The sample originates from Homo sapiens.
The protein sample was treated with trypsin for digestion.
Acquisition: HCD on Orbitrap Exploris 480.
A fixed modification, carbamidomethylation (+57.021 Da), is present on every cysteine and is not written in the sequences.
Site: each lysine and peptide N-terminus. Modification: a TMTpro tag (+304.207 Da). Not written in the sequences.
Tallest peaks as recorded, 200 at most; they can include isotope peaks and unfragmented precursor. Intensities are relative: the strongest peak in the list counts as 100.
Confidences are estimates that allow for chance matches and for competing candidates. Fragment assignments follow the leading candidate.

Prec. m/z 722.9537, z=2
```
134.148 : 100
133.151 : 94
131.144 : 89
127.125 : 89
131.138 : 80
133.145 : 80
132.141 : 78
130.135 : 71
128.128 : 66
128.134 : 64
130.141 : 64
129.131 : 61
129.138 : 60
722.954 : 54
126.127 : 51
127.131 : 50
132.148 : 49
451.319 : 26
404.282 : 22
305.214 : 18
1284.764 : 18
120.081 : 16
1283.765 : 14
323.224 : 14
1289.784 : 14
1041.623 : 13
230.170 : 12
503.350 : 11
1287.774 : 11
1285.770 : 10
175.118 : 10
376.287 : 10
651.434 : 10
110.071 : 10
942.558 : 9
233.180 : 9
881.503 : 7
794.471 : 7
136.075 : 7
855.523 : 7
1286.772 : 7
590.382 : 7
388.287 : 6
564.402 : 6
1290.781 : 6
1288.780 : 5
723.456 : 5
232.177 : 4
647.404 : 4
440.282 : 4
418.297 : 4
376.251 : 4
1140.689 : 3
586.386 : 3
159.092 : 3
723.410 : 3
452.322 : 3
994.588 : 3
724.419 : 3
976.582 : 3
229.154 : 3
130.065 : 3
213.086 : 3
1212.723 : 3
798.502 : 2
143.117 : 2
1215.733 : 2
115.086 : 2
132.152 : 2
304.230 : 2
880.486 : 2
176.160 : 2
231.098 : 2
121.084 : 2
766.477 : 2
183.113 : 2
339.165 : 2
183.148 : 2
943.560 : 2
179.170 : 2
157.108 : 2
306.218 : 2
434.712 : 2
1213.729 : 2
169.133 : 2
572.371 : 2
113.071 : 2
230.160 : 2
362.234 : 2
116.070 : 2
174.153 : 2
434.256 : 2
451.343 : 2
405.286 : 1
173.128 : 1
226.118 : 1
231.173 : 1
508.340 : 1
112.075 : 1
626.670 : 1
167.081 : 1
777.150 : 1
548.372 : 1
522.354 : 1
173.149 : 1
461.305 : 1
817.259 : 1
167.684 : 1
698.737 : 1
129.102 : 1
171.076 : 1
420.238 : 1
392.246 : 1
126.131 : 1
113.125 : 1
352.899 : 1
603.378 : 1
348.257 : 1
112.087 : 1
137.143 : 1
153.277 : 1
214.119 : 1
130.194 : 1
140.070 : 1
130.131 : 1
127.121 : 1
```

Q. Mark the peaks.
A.
- imm(F), 120.081
- imm(F) iso1, 121.084
- reporter, 126.127
- reporter, 126.131
- reporter, 127.121
- reporter, 127.125
- reporter, 127.131
- reporter, 128.128
- reporter, 128.134
- reporter, 129.131
- reporter, 129.138
- reporter, 130.131
- reporter, 130.135
- reporter, 130.141
- reporter, 131.138
- reporter, 131.144
- reporter, 132.141
- reporter, 132.148
- reporter, 132.152
- reporter, 133.145
- reporter, 133.151
- reporter, 134.148
- cleaved tag, 305.214
- cleaved tag iso1, 306.218
- a1, 376.287
- b1, 404.282
- b1 iso1, 405.286
- y1, 451.319
- y1 iso1, 452.322
- b2, 503.350
- y2, 564.402
- b3-H2O, 572.371
- b3, 590.382
- b4, 647.404
- y3, 651.434
- prec²⁺, 722.954
- prec²⁺ iso1, 723.456
- a5, 766.477
- b5, 794.471
- y4, 798.502
- y5, 855.523
- b6, 881.503
- y6, 942.558
- y6 iso1, 943.560
- b7-H2O, 976.582
- b7, 994.588
- y7, 1041.623

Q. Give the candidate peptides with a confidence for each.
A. VVSGFSLK, probability 99%